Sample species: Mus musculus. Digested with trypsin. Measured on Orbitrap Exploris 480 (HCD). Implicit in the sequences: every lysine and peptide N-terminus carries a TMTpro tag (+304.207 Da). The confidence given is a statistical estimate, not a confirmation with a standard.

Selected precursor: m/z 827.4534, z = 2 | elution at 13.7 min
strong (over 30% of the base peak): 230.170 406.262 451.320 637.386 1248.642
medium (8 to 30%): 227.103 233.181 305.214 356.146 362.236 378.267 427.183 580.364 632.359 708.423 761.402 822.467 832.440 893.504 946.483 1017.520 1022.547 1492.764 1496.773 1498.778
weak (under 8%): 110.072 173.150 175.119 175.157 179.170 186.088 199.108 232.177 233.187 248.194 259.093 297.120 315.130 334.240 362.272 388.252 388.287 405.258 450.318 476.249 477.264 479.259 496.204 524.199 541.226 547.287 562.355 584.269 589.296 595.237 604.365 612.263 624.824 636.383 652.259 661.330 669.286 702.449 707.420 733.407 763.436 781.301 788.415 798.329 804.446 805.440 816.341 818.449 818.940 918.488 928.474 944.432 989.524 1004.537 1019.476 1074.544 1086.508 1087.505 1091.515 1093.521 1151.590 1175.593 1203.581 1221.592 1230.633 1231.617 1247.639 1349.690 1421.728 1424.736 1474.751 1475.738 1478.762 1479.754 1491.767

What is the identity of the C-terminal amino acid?
Lysine, K.

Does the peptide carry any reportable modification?
No, none to report.

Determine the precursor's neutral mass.
By the relation M = (m/z − 1.00728) × 2, M is 1652.892 Da.

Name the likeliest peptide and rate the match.
TPEEANAGEK
Confidence in the match: 99%

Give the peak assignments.
internal-AN at 186.088, internal-PE-CO at 199.108, internal-PE at 227.103, internal-EE at 259.093, internal-EAN-H2O at 297.120, intact tag at 305.214, internal-EAN at 315.130, internal-PEE at 356.146, a1+ at 378.267, b1+ at 406.262, internal-PEEA at 427.183, y1+ at 451.320, internal-PEEAN at 541.226, y2-H2O+ at 562.355, y2+ at 580.364, a3+ at 604.365, internal-PEEANA at 612.263, y9++ at 624.824, b3+ at 632.359, y3+ at 637.386, y4+ at 708.423, a4+ at 733.407, b4+ at 761.402, a5+ at 804.446, y5-NH3+ at 805.440, prec-H2O++ at 818.449, prec-NH3++ at 818.940, y5+ at 822.467, b5+ at 832.440, y6+ at 893.504, a6+ at 918.488, b6-H2O+ at 928.474, b6+ at 946.483, a7+ at 989.524, y7-H2O+ at 1004.537, b7+ at 1017.520, y7+ at 1022.547, b8+ at 1074.544, y8+ at 1151.590, a9+ at 1175.593, b9+ at 1203.581, y9-H2O+ at 1230.633, y9-NH3+ at 1231.617, y9+ at 1248.642

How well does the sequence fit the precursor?
The error is +3.4 ppm, given a calculated m/z of 827.4506.

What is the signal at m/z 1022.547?
It is y7+ at m/z 1022.547: the last 7 residues (EANAGEK), charge 1+.

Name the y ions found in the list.
y1, y2, y3, y4, y5, y6, y7, y8 and y9.

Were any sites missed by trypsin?
No missed sites.